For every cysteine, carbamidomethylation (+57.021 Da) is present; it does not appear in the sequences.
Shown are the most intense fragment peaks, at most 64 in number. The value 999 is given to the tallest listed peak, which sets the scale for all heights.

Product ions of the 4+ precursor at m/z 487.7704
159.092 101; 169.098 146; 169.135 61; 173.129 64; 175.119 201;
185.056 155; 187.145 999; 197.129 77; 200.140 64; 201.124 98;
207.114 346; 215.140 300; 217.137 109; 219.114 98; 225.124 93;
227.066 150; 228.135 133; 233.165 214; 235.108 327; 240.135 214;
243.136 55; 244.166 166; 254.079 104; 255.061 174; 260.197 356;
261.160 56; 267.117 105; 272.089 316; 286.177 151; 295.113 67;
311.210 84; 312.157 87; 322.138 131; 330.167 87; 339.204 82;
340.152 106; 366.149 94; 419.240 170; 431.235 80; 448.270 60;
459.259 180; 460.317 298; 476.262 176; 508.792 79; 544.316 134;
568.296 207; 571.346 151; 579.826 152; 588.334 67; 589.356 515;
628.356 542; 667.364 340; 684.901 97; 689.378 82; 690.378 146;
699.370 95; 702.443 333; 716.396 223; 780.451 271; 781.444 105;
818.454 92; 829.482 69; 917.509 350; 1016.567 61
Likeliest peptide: TLAYMLPAAVHIVHQQR [very strong, 99%]
Modifications: none
Precursor error: +0.6 ppm
Share of listed intensity explained: 44%
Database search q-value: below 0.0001
Residues whose order the peaks leave open: T1-L2, Y4-M5
Annotated peaks: 175.119 = y1; 187.145 = a2; 197.129 = b2-H2O; 215.140 = b2; 240.135 = internal PAA; 286.177 = b3; 339.204 = internal PAAV; 366.149 = internal AYM; 419.240 = y11(3+); 431.235 = y3; 459.259 = y7(2+); 476.262 = internal PAAVH; 508.792 = y8(2+); 544.316 = y9(2+); 568.296 = y4; 579.826 = y10(2+); 628.356 = y11(2+); 667.364 = y5; 684.901 = y12(2+); 780.451 = y6; 917.509 = y7

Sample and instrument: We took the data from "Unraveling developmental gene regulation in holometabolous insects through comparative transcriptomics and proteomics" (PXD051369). Sampled organism(s): Bombyx mori. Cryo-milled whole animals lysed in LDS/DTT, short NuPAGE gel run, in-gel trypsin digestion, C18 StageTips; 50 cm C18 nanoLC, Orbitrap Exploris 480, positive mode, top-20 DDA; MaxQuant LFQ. Conditions of this sample: material: whole animal; time: pupa, day 3 post-pupation; stage: pupa. Proteins were cut into peptides with trypsin. These are HCD spectra acquired on Orbitrap Exploris 480.